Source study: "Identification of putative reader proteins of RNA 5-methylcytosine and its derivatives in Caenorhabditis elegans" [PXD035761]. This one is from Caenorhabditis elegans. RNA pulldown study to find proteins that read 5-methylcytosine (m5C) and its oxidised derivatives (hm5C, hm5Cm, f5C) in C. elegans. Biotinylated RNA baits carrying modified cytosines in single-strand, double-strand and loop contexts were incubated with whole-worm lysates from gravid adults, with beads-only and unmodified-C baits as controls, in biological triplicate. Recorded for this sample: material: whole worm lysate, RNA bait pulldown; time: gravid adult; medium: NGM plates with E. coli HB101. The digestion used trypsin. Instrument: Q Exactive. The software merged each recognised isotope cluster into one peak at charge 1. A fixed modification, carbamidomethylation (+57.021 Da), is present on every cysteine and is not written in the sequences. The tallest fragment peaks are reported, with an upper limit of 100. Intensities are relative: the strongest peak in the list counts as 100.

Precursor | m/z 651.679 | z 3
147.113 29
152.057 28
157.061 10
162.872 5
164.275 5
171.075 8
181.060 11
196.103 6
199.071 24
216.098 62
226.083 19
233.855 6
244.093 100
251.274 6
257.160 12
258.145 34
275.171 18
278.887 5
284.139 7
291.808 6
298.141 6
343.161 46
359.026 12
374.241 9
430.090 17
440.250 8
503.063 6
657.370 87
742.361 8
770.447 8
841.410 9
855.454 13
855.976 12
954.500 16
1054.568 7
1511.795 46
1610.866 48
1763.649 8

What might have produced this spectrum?
NEVVGEGTHFLIPWVQK (almost certain)

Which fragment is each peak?
mz,ion
147.11,y(1)
216.10,a(2)
226.08,b(2)-H2O
244.09,b(2)
257.16,y(2)-H2O
258.15,y(2)-NH3
275.17,y(2)
284.14,PW internal
343.16,b(3)
374.24,y(3)
657.37,y(5)
1511.80,y(13)
1610.87,y(14)

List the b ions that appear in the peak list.
b2 and b3.

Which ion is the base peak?
The peak at m/z 244.093 is the ion b(2), which here means the first 2 residues (NE), charge 1+.